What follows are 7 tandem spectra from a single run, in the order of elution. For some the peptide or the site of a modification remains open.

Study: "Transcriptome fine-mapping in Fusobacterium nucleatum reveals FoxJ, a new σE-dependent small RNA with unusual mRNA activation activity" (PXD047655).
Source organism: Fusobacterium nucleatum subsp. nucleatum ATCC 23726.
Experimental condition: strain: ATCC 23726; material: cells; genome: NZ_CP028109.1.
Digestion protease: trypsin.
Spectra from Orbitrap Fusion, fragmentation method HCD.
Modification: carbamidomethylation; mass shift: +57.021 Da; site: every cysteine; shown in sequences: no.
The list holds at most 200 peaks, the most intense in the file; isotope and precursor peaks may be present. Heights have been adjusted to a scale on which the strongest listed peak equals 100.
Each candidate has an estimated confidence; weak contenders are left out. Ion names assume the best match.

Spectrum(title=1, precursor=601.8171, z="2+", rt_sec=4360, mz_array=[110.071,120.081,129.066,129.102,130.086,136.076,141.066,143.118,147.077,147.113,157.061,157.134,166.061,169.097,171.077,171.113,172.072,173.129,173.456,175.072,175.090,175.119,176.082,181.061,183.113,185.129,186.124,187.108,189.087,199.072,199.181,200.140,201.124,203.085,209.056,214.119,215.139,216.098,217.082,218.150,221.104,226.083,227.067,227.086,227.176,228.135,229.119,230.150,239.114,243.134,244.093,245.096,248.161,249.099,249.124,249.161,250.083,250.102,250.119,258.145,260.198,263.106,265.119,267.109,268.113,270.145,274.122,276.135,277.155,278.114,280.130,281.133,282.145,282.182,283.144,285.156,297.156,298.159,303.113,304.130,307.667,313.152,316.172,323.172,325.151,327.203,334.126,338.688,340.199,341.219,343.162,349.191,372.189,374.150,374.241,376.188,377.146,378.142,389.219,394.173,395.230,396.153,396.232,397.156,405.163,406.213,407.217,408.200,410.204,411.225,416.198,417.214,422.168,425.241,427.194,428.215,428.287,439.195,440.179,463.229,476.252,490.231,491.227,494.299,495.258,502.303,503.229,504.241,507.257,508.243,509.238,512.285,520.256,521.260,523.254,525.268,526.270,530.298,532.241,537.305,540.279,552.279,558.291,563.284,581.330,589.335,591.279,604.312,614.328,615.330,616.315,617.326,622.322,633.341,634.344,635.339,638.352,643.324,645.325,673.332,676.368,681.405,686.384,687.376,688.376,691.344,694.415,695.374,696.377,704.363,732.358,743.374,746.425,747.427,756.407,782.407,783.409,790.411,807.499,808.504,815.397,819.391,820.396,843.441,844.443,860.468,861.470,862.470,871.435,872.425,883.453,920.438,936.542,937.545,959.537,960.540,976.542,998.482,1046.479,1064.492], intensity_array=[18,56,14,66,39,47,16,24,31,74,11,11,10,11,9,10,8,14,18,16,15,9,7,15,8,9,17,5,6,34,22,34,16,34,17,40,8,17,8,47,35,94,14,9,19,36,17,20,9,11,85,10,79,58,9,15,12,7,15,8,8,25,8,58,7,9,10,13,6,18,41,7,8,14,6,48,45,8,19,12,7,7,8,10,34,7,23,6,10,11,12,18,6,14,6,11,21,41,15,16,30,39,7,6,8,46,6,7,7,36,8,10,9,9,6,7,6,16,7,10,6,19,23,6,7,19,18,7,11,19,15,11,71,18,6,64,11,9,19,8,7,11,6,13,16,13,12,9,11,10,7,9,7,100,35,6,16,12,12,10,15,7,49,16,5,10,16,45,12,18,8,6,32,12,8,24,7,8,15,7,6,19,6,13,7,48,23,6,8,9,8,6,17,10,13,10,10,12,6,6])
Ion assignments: 129.102 is y1-H2O; 130.086 is y1-NH3; 147.113 is y1; 200.140 is y2-H2O; 201.124 is y2-NH3; 216.098 is a2; 218.150 is y2; 226.083 is b2-H2O; 227.067 is b2-NH3; 227.086 is b2-H2O M+1; 244.093 is b2; 245.096 is b2 M+1; 285.156 is int(LNG); 303.113 is int(NGM); 325.151 is b3-H2O; 327.203 is int(VNI); 341.219 is int(NIL); 343.162 is b3; 349.191 is y3; 374.150 is int(NGMA); 406.213 is y4; 407.217 is y4 M+1; 416.198 is int(LNGM); 439.195 is b4-H2O; 440.179 is b4-NH3; 503.229 is y5-NH3; 520.256 is y5; 521.260 is y5 M+1; 552.279 is b5-H2O; 616.315 is y6-NH3; 633.341 is y6; 634.344 is y6 M+1; 746.425 is y7; 747.427 is y7 M+1; 843.441 is y8-NH3; 844.443 is y8-NH3 M+1; 860.468 is y8; 861.470 is y8 M+1; 862.470 is y8 M+2; 959.537 is y9; 960.540 is y9 M+1
Best match: ENVNILNGMAK (prob. 0.99)
Formula: C50H87N15O17S; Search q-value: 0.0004; Organism: Fusobacterium nucleatum; Precursor neutral mass: 1201.620 Da
Probable second peptide in the scan: EHEIISVFTK [z=2] - 248.161 is y2; 267.109 is b2; 395.230 is y3; 396.153 is b3; 494.299 is y4; 509.238 is b4; 581.330 is y5; 622.322 is b5; 694.415 is y6; 807.499 is y7; 936.542 is y8

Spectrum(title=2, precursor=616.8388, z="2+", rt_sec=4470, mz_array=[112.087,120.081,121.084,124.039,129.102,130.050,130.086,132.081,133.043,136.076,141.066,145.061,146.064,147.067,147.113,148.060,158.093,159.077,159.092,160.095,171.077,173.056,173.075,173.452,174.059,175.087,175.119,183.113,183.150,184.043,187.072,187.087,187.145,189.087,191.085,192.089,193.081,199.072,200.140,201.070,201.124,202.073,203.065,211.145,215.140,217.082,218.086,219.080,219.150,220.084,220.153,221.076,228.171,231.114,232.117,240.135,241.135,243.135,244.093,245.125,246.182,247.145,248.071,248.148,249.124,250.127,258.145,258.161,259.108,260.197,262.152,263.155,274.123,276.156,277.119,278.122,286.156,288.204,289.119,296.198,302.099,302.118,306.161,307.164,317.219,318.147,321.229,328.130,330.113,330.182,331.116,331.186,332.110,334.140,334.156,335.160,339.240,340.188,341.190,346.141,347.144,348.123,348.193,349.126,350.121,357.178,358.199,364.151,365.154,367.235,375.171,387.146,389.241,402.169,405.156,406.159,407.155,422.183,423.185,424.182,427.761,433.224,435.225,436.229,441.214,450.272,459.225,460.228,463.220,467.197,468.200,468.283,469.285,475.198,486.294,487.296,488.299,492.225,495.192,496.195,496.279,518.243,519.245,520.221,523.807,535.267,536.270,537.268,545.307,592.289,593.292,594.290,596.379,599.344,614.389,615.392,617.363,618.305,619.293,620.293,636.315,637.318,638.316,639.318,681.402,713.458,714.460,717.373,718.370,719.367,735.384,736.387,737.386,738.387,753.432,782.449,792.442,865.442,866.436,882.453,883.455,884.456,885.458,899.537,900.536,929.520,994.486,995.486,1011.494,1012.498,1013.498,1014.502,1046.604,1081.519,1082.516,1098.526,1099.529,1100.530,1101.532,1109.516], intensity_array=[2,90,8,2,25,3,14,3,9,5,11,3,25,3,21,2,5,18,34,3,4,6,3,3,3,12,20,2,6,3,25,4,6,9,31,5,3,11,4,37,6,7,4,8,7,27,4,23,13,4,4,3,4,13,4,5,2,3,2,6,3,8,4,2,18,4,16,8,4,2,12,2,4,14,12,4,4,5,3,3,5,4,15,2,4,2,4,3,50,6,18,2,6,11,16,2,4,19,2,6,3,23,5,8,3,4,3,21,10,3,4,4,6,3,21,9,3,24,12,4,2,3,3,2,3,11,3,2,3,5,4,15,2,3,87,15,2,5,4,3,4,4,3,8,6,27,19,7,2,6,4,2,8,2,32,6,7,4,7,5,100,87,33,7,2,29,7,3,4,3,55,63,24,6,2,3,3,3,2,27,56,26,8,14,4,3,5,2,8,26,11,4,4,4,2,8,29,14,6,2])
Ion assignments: 120.081 is immonium F; 121.084 is immonium F M+1; 129.102 is y1-H2O; 130.086 is y1-NH3; 147.113 is y1; 159.077 is a2; 159.092 is immonium W; 160.095 is immonium W M+1; 187.072 is b2; 258.145 is y2-H2O; 276.156 is y2; 334.140 is b3; 339.240 is int(KPL); 340.188 is int(PLE); 341.190 is int(PLE) M+1; 389.241 is y3; 433.224 is int(FWV); 450.272 is y7^2+; 468.283 is y4-H2O; 469.285 is y4-H2O M+1; 486.294 is y4; 487.296 is y4 M+1; 488.299 is y4 M+2; 492.225 is a4; 520.221 is b4; 523.807 is y8^2+; 535.267 is b9-NH3^2+; 596.379 is y5-H2O; 614.389 is y5; 615.392 is y5 M+1; 619.293 is b5; 620.293 is b5 M+1; 713.458 is y6; 714.460 is y6 M+1; 899.537 is y7; 900.536 is y7 M+1; 1046.604 is y8
Best match: GEFWVKPLEK (prob. 0.99)
Formula: C60H89N13O15; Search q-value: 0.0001; Organism: Fusobacterium nucleatum; Precursor neutral mass: 1231.663 Da
Probable second peptide in the scan: MSEFVTLCSR [z=2] - 175.119 is y1; 219.080 is b2; 262.152 is y2; 348.123 is b3; 422.183 is y3; 495.192 is b4; 636.315 is y5; 735.384 is y6; 882.453 is y7; 1011.494 is y8; 1098.526 is y9

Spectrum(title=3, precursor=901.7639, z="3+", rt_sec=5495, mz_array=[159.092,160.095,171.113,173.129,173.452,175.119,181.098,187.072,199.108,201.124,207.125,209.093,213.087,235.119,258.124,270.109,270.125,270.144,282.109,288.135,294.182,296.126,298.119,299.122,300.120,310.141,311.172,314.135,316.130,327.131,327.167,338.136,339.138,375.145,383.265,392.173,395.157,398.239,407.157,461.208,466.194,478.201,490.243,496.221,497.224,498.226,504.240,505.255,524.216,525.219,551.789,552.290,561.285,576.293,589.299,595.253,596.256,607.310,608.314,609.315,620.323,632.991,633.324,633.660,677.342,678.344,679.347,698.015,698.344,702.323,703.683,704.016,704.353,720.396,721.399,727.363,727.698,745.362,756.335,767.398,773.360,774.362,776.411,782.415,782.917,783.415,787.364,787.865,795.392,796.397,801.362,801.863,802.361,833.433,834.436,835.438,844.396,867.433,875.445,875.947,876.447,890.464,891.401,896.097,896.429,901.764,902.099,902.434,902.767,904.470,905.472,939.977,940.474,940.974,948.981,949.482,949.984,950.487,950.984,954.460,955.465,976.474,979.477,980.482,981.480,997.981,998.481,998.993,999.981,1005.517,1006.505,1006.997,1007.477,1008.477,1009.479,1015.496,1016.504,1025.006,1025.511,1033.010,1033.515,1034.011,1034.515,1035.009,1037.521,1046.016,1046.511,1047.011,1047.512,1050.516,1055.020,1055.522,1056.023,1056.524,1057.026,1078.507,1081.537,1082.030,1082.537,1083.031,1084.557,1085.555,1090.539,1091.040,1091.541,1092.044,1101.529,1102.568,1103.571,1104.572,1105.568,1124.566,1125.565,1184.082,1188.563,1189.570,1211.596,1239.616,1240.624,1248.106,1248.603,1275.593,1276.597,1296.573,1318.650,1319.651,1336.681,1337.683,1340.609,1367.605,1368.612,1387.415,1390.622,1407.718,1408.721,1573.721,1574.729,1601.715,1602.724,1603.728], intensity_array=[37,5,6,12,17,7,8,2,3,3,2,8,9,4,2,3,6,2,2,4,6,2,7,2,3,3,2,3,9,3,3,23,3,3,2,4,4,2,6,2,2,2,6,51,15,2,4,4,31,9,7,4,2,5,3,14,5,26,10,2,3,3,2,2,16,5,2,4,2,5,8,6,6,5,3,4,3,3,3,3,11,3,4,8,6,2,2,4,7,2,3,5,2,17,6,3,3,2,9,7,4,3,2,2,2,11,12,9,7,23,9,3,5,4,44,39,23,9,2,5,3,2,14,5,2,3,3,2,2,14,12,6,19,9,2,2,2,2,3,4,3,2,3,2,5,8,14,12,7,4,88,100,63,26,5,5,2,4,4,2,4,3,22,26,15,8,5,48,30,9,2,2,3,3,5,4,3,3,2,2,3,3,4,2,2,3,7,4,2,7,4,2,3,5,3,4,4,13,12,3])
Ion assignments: 159.092 is immonium W; 160.095 is immonium W M+1; 171.113 is int(IG); 173.129 is int(VT-CO); 175.119 is y1; 181.098 is a2; 187.072 is int(GE); 199.108 is int(PT); 201.124 is int(VT); 207.125 is int(PH-CO); 209.093 is b2; 213.087 is int(PD); 235.119 is int(PH); 258.124 is int(WA); 270.144 is int(PTA); 288.135 is int(EW-CO); 298.119 is int(EW-H2O); 299.122 is int(EW-H2O) M+1; 310.141 is a3; 316.130 is int(EW); 327.167 is int(PTAG); 338.136 is b3; 339.138 is b3 M+1; 375.145 is y3-NH3; 392.173 is y3; 490.243 is int(FGER); 496.221 is a4; 497.224 is a4 M+1; 498.226 is a4 M+2; 505.255 is y4; 524.216 is b4; 525.219 is b4 M+1; 551.789 is y11^2+; 552.290 is y11^2+ M+1; 576.293 is y5; 595.253 is b5; 596.256 is b5 M+1; 620.323 is y12^2+; 677.342 is y6; 678.344 is y6 M+1; 679.347 is y6 M+2; 702.323 is int(PDFGER); 776.411 is y7; 782.415 is y15^2+; 782.917 is y15^2+ M+1; 783.415 is y15^2+ M+2; 801.362 is b14^2+; 801.863 is b14^2+ M+1; 802.361 is b14^2+ M+2; 833.433 is y8; 834.436 is y8 M+1; 835.438 is y8 M+2; 875.445 is y17^2+; 875.947 is y17^2+ M+1; 876.447 is y17^2+ M+2; 891.401 is b16-H2O^2+; 896.097 is p-NH3^3+; 896.429 is p-NH3^3+ M+1; 901.764 is p^3+; 902.099 is p^3+ M+1; 902.434 is p^3+ M+2; 902.767 is p^3+ M+3; 904.470 is y9; 905.472 is y9 M+1; 939.977 is y18-H2O^2+; 940.474 is y18-NH3^2+; 940.974 is y18-NH3^2+ M+1; 948.981 is y18^2+; 949.482 is y18^2+ M+1; 949.984 is y18^2+ M+2; 950.487 is y18^2+ M+3; 997.981 is y19-NH3^2+; 998.481 is y19-NH3^2+ M+1; 1005.517 is y10; 1046.016 is y20-H2O^2+; 1046.511 is y20-NH3^2+; 1047.011 is y20-NH3^2+ M+1; 1047.512 is y20-NH3^2+ M+2; 1055.020 is y20^2+; 1055.522 is y20^2+ M+1; 1056.023 is y20^2+ M+2; 1056.524 is y20^2+ M+3; 1081.537 is y21-H2O^2+; 1082.030 is y21-NH3^2+; 1082.537 is y21-NH3^2+ M+1; 1083.031 is y21-NH3^2+ M+2; 1084.557 is y11-H2O; 1085.555 is y11-H2O M+1; 1090.539 is y21^2+; 1091.040 is y21^2+ M+1; 1091.541 is y21^2+ M+2; 1092.044 is y21^2+ M+3; 1102.568 is y11; 1103.571 is y11 M+1; 1104.572 is y11 M+2; 1105.568 is y11 M+3; 1248.106 is y23^2+; 1248.603 is y23^2+ M+1; 1296.573 is b11; 1319.651 is y13-NH3; 1336.681 is y13; 1337.683 is y13 M+1; 1367.605 is b12; 1368.612 is b12 M+1; 1407.718 is y14; 1408.721 is y14 M+1; 1573.721 is a14; 1574.729 is a14 M+1; 1601.715 is b14; 1602.724 is b14 M+1; 1603.728 is b14 M+2
Best match: (-17.03)-QPEWAPDFGERAPHPTAGVTAIGCR (prob. 0.99)
Formula: C119H175N35O36S; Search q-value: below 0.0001; Organism: Fusobacterium nucleatum; Precursor neutral mass: 2702.270 Da

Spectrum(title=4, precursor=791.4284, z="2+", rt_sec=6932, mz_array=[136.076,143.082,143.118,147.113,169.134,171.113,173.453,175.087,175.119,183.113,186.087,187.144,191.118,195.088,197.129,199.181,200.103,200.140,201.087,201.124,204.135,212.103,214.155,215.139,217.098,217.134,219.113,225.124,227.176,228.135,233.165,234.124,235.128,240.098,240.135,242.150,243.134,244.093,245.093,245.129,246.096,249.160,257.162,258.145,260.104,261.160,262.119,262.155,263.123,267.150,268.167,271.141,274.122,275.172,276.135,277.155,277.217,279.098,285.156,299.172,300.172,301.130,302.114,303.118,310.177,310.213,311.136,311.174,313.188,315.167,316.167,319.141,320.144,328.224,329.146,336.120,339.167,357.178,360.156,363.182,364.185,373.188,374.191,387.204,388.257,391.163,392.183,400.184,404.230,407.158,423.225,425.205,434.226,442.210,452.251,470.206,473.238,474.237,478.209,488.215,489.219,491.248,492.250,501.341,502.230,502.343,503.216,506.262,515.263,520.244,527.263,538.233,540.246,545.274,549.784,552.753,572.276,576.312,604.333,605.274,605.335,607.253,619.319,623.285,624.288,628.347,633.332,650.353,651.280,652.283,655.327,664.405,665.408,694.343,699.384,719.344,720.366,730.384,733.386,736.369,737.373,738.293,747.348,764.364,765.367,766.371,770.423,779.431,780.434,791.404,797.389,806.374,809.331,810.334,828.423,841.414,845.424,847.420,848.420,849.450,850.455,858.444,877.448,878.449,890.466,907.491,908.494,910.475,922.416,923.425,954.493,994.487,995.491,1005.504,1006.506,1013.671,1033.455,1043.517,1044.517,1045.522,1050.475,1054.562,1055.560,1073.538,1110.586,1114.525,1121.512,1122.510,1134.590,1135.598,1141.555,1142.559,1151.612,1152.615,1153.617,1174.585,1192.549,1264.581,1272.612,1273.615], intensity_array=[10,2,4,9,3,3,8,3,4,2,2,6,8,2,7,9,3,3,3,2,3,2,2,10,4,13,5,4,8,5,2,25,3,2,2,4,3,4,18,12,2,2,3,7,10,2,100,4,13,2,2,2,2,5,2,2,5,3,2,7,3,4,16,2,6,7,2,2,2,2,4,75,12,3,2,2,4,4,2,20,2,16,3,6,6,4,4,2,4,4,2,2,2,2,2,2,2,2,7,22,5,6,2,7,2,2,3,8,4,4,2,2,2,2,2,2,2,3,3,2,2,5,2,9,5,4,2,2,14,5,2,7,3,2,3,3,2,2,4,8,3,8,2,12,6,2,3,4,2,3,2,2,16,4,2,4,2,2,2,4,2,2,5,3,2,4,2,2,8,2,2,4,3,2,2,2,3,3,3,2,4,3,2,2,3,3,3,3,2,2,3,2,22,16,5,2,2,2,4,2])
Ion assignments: 147.113 is y1; 199.181 is a2; 204.135 is y2; 227.176 is b2; 310.213 is b3-H2O; 315.167 is y3-H2O; 328.224 is b3; 434.226 is y4; 473.238 is y5-H2O; 491.248 is y5; 492.250 is y5 M+1; 604.333 is y6; 605.335 is y6 M+1; 847.420 is y8; 848.420 is y8 M+1; 994.487 is y9; 995.491 is y9 M+1; 1141.555 is y10; 1142.559 is y10 M+1
Best match: ILTLFFNEIGTEGK (prob. 0.90)
Formula: C74H116N16O22; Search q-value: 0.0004; Organism: Fusobacterium nucleatum; Precursor neutral mass: 1580.842 Da
Probable second peptide in the scan: NFGIPFQDYLLQK [z=2] - 262.119 is b2; 275.172 is y2; 319.141 is b3; 388.257 is y3; 501.341 is y4; 664.405 is y5; 779.431 is y6; 907.491 is y7; 1054.562 is y8; 1151.612 is y9

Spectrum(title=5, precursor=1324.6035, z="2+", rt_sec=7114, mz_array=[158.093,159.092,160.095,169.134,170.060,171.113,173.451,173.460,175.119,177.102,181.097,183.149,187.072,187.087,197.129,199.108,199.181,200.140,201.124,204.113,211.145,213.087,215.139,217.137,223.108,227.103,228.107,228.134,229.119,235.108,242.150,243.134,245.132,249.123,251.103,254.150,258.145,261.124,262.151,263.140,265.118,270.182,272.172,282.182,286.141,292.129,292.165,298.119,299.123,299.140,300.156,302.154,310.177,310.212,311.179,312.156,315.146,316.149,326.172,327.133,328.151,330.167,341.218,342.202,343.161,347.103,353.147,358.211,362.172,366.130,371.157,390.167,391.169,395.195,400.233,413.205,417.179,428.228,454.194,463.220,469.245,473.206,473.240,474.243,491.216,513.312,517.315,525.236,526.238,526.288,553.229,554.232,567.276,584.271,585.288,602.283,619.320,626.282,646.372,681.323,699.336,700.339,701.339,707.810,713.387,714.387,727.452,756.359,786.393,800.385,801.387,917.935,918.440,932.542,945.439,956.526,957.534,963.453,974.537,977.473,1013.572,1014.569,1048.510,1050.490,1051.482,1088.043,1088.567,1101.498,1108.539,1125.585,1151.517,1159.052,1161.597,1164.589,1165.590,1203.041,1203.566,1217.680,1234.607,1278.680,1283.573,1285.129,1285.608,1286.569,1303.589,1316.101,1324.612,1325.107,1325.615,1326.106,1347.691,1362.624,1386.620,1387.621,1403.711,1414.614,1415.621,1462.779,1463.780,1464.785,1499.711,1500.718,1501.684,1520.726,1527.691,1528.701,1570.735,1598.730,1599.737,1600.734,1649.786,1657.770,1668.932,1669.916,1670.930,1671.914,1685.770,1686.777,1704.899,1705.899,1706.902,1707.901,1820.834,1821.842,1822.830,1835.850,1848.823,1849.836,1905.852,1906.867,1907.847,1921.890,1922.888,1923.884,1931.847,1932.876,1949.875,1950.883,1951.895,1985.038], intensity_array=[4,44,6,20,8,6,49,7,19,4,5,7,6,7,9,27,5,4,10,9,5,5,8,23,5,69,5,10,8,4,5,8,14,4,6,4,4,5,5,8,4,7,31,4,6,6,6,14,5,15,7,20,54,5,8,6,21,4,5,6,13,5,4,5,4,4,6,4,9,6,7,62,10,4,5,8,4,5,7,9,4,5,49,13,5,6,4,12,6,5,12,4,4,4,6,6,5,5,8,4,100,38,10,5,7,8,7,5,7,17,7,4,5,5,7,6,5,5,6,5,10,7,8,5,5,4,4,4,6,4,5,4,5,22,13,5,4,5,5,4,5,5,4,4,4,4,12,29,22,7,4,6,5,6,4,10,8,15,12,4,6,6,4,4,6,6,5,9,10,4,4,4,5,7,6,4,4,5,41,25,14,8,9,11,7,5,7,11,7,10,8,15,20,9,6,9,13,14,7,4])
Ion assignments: 159.092 is immonium W; 160.095 is immonium W M+1; 217.137 is a2; 245.132 is b2; 292.129 is int(GFS); 292.165 is y2-H2O; 302.154 is b3; 310.177 is y2; 311.179 is y2 M+1; 328.151 is int(TPE); 362.172 is int(YTP); 366.130 is int(SYD); 390.167 is int(PEY); 391.169 is int(PEY) M+1; 473.240 is y3; 474.243 is y3 M+1; 491.216 is int(YTPE); 553.229 is int(PEYY); 554.232 is int(PEYY) M+1; 584.271 is y4-H2O; 602.283 is y4; 681.323 is y5-H2O; 699.336 is y5; 700.339 is y5 M+1; 701.339 is y5 M+2; 707.810 is b11^2+; 800.385 is y6; 801.387 is y6 M+1; 917.935 is y14^2+; 918.440 is y14^2+ M+1; 945.439 is y7-H2O; 963.453 is y7; 1234.607 is y10; 1316.101 is p-NH3^2+; 1324.612 is p^2+; 1325.107 is p^2+ M+1; 1325.615 is p^2+ M+2; 1326.106 is p^2+ M+3; 1386.620 is a11; 1387.621 is a11 M+1; 1414.614 is b11; 1415.621 is b11 M+1; 1527.691 is b12; 1528.701 is b12 M+1; 1570.735 is a13; 1598.730 is b13; 1599.737 is b13 M+1; 1600.734 is b13 M+2; 1657.770 is a14; 1685.770 is b14; 1686.777 is b14 M+1; 1820.834 is a15; 1821.842 is a15 M+1; 1822.830 is a15 M+2; 1848.823 is b15; 1849.836 is b15 M+1; 1921.890 is a16; 1922.888 is a16 M+1; 1923.884 is a16 M+2; 1949.875 is b16; 1950.883 is b16 M+1; 1951.895 is b16 M+2
Best match: LMGFSYDWEREIASYTPEYYK (prob. 0.99)
Formula: C124H170N26O37S; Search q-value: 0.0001; Organism: Fusobacterium nucleatum; Precursor neutral mass: 2647.192 Da

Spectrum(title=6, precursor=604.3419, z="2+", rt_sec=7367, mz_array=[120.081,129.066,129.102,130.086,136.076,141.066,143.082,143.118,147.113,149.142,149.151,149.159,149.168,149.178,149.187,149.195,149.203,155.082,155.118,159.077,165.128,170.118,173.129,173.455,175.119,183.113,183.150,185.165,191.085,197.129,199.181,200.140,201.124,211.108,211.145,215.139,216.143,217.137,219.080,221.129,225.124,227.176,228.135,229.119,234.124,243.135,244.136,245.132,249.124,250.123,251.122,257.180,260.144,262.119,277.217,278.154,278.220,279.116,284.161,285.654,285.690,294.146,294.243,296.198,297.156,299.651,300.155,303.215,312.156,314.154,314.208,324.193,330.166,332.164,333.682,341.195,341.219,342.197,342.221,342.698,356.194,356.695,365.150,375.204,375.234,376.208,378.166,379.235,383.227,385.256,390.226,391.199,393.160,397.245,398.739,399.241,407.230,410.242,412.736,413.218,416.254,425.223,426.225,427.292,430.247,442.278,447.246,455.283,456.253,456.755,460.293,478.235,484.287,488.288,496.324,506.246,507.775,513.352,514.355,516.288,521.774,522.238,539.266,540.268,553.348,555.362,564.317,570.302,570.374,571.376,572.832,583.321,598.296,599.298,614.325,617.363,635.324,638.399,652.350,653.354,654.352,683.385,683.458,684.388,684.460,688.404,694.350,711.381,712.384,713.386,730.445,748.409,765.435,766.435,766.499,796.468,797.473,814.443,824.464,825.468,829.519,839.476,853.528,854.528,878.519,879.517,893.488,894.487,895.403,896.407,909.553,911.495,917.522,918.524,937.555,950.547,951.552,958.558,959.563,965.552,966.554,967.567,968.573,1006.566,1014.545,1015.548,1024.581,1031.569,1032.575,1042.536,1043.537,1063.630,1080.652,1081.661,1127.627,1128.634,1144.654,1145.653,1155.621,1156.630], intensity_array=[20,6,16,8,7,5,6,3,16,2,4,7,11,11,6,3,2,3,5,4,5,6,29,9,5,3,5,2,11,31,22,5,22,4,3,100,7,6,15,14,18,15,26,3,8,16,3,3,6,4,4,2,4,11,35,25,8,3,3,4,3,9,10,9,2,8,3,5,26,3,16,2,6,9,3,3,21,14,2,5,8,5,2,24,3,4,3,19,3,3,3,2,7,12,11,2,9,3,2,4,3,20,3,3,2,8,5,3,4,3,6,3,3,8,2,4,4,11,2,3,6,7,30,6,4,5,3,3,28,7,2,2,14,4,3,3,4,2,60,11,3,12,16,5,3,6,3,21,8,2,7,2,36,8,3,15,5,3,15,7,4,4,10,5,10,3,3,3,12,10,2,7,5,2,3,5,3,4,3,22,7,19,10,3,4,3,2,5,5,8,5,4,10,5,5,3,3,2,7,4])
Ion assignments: 120.081 is immonium F; 129.102 is y1-H2O; 130.086 is y1-NH3; 147.113 is y1; 215.139 is a2; 216.143 is a2 M+1; 225.124 is b2-H2O; 243.135 is b2; 244.136 is b2 M+1; 260.144 is y2-H2O; 278.154 is y2; 296.198 is int(LSL-H2O); 312.156 is b3-H2O; 314.208 is int(LSL); 330.166 is b3; 341.219 is int(ILN); 342.221 is int(ILN) M+1; 375.204 is int(LNF); 376.208 is int(LNF) M+1; 393.160 is int(NFM); 425.223 is y3; 426.225 is y3 M+1; 427.292 is int(LSLI); 488.288 is int(ILNF); 506.246 is int(LNFM); 522.238 is y4-NH3; 539.266 is y4; 540.268 is y4 M+1; 635.324 is y5-NH3; 652.350 is y5; 653.354 is y5 M+1; 654.352 is y5 M+2; 748.409 is y6-NH3; 765.435 is y6; 766.435 is y6 M+1; 878.519 is y7; 879.517 is y7 M+1; 965.552 is y8; 966.554 is y8 M+1
Best match: ELSLILNFMK (prob. 0.99)
Formula: C56H94N12O15S; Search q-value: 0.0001; Organism: Fusobacterium nucleatum; Precursor neutral mass: 1206.669 Da

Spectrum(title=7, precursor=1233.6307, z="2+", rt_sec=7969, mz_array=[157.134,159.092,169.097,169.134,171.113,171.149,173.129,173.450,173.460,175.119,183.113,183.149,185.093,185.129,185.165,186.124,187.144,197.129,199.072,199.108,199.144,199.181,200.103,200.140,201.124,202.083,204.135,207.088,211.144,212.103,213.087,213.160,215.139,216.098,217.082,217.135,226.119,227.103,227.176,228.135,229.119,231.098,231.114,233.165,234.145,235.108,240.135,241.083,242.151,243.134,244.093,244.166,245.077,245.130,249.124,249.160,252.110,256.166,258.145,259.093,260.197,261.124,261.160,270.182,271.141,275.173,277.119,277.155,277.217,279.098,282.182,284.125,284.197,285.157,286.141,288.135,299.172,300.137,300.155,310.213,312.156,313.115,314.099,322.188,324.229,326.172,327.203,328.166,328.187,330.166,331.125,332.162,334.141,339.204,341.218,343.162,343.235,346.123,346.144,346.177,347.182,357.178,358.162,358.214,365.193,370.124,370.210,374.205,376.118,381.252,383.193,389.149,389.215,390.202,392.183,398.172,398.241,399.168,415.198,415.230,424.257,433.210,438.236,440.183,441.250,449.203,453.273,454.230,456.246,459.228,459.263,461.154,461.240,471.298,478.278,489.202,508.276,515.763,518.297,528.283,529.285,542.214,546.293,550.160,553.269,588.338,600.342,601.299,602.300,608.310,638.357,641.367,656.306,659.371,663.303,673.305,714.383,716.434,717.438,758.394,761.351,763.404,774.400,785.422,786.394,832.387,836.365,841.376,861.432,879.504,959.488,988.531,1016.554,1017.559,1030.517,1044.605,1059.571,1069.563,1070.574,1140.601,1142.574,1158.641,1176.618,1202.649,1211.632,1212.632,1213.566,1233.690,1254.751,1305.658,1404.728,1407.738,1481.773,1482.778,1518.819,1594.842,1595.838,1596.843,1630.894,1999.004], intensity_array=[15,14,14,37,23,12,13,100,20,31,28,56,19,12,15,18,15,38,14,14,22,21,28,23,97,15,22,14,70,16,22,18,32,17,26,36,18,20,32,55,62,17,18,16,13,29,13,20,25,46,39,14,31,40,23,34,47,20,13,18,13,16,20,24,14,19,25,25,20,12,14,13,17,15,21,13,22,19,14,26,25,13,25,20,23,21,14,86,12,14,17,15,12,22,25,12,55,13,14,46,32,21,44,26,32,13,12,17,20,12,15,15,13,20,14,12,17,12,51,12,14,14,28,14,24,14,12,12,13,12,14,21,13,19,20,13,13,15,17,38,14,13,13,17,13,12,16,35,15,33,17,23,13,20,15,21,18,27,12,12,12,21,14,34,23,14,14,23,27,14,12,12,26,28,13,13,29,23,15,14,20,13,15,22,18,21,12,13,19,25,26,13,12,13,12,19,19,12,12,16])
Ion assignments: 200.140 is y2-H2O; 201.124 is y2-NH3; 249.160 is a2; 277.155 is b2; 330.166 is y3-NH3; 392.183 is b3; 774.400 is y7; 836.365 is b7; 861.432 is y8; 1176.618 is y11; 1305.658 is y12; 1404.728 is y13; 1630.894 is y15
Best match: YIDTEDVILVETTISNALEEAK (prob. 0.60); other (prob. 0.40)
Precursor neutral mass: 2465.247 Da